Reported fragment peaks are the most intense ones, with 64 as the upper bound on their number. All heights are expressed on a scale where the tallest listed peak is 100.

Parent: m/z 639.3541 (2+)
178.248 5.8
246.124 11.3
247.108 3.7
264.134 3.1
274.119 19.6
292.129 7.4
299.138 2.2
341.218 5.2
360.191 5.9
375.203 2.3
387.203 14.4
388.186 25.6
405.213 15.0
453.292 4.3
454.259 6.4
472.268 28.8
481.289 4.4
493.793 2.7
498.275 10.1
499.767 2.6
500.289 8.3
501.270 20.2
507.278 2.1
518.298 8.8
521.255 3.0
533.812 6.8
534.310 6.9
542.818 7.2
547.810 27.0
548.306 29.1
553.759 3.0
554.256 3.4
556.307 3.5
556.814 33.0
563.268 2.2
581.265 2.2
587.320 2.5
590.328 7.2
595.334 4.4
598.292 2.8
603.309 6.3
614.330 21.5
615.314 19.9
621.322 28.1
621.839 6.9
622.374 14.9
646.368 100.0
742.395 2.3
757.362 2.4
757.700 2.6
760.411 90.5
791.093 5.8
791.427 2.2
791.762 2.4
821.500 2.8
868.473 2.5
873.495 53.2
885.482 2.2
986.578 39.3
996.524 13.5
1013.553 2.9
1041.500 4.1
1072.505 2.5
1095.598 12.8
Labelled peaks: 646.368 is y5, 760.411 is y6 +N, 873.495 is y7 +L, 986.578 is y8 +I, 493.793 is y8²⁺, 292.129 is b2 +QY, 405.213 is b3 +I, 518.298 is b4 +L, 1013.553 is b8, 507.278 is b8²⁺, 556.814 is b9²⁺ +V, 375.203 is y3-H2O, 274.119 is b2-H2O, 387.203 is b3-H2O, 388.186 is b3-NH3, 500.289 is b4-H2O, 501.270 is b4-NH3, 614.330 is b5-H2O, 615.314 is b5-NH3, 868.473 is b7-NH3, 996.524 is b8-NH3, 498.275 is b8-H2O²⁺, 1095.598 is b9-NH3, 547.810 is b9-H2O²⁺, 548.306 is b9-NH3²⁺, 264.134 is a2, 341.218 is ILN internal, 481.289 is LNPR internal
First choice: QYILNPRQVF (0.99)
Mods: none | Error: +0.7 ppm | Intensity explained: 74% | Backbone bonds with an ion: 6 of 9 | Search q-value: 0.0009 | Taxon: Homo sapiens | Observed mass: 1276.694 Da

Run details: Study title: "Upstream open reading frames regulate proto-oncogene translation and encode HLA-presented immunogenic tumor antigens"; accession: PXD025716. Organism: Homo sapiens. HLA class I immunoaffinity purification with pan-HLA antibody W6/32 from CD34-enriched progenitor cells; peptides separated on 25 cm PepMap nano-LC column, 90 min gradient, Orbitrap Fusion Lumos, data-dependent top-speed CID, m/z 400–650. Sample conditions: material: CD34-enriched hematopoietic progenitor cells from mobilized blood; clinical group: benign (no hematological malignancy); extract: HLA class I peptides (W6/32 immunoaffinity); method: nano-LC-MS/MS, Orbitrap Fusion Lumos, CID, positive. Prep note: protease digestion skipped. Fragmentation was carried out by CID.